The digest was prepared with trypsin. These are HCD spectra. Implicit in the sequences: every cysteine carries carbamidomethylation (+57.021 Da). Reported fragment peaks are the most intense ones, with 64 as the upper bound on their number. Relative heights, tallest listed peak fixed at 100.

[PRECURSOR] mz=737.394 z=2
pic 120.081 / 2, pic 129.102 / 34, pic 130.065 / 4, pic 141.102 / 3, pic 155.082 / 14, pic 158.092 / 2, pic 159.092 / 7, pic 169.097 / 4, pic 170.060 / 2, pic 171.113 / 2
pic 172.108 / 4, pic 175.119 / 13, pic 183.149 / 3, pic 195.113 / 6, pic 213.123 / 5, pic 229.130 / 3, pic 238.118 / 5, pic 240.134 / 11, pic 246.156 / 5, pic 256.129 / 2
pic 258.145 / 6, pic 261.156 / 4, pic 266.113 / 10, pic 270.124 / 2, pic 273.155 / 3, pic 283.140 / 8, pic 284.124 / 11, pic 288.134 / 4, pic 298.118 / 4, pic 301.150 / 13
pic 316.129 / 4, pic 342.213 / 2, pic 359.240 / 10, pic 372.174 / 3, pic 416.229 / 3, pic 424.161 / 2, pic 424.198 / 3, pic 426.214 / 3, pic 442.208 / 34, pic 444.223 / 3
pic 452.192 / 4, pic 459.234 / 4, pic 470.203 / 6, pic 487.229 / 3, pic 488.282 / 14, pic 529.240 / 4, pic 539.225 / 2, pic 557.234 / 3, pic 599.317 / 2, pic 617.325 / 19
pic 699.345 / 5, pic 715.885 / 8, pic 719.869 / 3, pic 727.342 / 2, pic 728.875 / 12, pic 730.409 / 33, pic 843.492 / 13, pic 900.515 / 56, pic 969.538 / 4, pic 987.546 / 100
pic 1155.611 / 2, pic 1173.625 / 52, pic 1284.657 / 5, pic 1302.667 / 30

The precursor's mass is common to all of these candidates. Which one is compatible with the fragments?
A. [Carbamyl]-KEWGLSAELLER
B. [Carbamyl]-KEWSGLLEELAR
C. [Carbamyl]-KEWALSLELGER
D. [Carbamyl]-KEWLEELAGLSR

Selected: B, [Carbamyl]-KEWSGLLEELAR. How many b and y ions match? 8 for A, 14 for B, 7 for C and 7 for D.

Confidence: 99%
Annotated peaks:
y1-NH3 158.092
imm W 159.092
GL internal 171.113
b1 172.108
y1 175.119
y2-NH3 229.130
SGL-H2O internal 240.134
y2 246.156
SGL internal 258.145
a2 273.155
b2-H2O 283.140
b2-NH3 284.124
EW-CO internal 288.134
EW-H2O internal 298.118
b2 301.150
EW internal 316.129
y3-NH3 342.213
y3 359.240
LEE internal 372.174
WSGL internal 444.223
a3 459.234
b3-NH3 470.203
b3 487.229
y4 488.282
b4-NH3 557.234
y5-H2O 599.317
y5 617.325
b6-NH3 727.342
precursor-NH3++ 728.875
y6 730.409
y7 843.492
y8 900.515
y9-H2O 969.538
y9 987.546
y10-H2O 1155.611
y10 1173.625
y11-H2O 1284.657
y11 1302.667